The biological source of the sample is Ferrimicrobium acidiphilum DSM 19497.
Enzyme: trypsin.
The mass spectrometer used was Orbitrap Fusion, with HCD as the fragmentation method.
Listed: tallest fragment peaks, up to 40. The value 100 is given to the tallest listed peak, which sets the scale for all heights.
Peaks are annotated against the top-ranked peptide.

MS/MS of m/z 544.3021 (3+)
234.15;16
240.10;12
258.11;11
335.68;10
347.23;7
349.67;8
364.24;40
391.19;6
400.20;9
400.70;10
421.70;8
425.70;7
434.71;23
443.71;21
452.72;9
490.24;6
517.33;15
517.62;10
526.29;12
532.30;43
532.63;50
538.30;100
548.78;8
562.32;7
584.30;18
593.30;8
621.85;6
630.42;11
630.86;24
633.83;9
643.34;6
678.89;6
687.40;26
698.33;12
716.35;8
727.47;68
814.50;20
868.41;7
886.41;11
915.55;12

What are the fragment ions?
234.15 y2; 240.10 b2-H2O; 258.11 b2; 347.23 y3; 349.67 b6-H2O 2+; 364.24 y7 2+; 400.20 b7-H2O 2+; 443.71 b8-H2O 2+; 452.72 b8 2+; 490.24 b4-H2O; 517.33 y5; 538.30 prec-H2O 3+; 548.78 b10-H2O 2+; 562.32 y11 2+; 584.30 b11-H2O 2+; 593.30 b11 2+; 621.85 y12-H2O 2+; 630.42 y6; 630.86 y12 2+; 633.83 b12-H2O 2+; 678.89 y13-NH3 2+; 687.40 y13 2+; 698.33 b6-H2O; 716.35 b6; 727.47 y7; 814.50 y8; 886.41 b8-H2O; 915.55 y9

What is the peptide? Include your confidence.
EQIHAHTSPLAVISK (0.99)

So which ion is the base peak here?
Peak at m/z 538.30, assigned prec-H2O 3+: the whole peptide after loss of water.

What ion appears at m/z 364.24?
Peak at m/z 364.24, assigned y7 2+: the last 7 residues (PLAVISK), charge 2+.

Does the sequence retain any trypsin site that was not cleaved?
None were missed.

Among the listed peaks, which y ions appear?
y2, y3, y5, y6, y7, y8, y9, y11, y12 and y13.